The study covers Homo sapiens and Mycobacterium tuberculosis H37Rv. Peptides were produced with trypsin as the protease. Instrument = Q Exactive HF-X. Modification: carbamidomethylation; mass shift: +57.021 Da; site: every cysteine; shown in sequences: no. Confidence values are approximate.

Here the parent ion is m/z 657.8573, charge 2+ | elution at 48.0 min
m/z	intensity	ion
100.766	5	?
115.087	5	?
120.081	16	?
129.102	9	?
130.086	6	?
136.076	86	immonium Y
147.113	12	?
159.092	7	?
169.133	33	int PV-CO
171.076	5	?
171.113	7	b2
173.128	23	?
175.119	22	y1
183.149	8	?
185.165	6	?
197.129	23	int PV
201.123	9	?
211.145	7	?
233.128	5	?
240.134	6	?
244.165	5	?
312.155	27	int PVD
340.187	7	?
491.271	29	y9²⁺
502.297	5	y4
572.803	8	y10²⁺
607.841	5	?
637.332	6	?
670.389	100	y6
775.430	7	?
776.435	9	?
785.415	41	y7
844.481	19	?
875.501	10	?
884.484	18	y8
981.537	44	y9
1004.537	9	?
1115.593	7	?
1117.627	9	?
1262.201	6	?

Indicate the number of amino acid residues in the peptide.
12 residues in total.

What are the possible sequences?
LGYPVDPAVIDR 99%

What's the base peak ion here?
It is y6 at m/z 670.389: the last 6 residues (PAVIDR), charge 1+.